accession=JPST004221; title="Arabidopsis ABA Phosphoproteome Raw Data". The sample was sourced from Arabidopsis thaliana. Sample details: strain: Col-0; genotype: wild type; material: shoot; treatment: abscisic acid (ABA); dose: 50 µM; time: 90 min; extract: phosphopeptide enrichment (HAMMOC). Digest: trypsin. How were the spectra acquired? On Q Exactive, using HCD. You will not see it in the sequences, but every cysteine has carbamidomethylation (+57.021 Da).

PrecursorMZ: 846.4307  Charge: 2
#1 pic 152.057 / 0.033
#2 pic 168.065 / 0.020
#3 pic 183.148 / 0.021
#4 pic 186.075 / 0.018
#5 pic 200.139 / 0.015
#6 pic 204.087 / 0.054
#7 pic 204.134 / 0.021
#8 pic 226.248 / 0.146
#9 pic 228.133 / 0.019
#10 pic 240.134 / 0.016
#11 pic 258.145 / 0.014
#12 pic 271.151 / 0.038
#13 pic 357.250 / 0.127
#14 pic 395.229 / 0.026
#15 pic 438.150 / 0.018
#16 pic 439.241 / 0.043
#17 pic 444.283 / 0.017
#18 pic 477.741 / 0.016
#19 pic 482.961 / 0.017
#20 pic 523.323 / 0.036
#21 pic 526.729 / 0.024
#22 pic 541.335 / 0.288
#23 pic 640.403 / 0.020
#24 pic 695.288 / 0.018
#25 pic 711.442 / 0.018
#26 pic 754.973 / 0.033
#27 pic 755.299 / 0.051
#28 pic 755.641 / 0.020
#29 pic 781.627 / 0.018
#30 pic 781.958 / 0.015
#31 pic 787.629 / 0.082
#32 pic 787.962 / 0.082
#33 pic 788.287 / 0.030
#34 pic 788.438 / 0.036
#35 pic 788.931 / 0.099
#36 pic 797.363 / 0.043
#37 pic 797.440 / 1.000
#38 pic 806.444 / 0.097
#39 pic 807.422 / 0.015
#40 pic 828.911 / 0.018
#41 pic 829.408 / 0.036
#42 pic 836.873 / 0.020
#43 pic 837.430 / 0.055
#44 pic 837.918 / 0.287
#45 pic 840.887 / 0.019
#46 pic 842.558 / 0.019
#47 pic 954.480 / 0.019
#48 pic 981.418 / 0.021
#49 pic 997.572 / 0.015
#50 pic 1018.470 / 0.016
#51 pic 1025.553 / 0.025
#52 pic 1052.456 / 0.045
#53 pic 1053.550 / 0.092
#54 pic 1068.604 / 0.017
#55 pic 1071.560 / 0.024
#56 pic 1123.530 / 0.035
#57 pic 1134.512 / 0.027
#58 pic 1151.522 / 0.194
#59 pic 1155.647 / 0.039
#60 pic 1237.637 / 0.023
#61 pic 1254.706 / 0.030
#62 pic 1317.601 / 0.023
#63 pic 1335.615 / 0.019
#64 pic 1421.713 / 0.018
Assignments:
- 357.25: y3 +PIK
- 444.28: y4 +S
- 541.34: y5 +P
- 640.40: y6 +V
- 711.44: y7 +A
- 997.57: y10 +SAQ
- 1068.60: y11 +A
- 1155.65: y12 +S
- 1254.71: y13 +V
- 1421.71: y14 +S[Phospho]
- 271.15: b2 +NR
- 438.15: b3 +S[Phospho]
- 695.29: b6 +VSA
- 981.42: b9 +SAQ
- 1052.46: b10 +A
- 526.73: b10^2+
- 1151.52: b11 +V
- 1335.62: b13 +PS
- 523.32: y5-18
- 439.24: b4-98
- 954.48: b10-98
- 477.74: b10-98^2+
- 1053.55: b11-98
- 1237.64: b13-98
- 1317.60: b13-18
- 1123.53: a11
- 797.44: precursor-98^2+
- 837.43: precursor-18^2+
- 837.92: precursor-17^2+
- 240.13: internal VSA-18
- 258.15: internal VSA
- 395.23: internal PSPI
Leading candidate: NRS[Phospho]VSASAQAVPSPIK, confident, 99%
Elemental formula: C68H119N22O26P
Calculated mass: 1690.8403 Da
Explained intensity: 69%
Bonds covered: 10 of 15
Precursor neutral mass: 1690.847 Da
Order not shown by the fragments: N1-R2, S7-Q9, P14-K16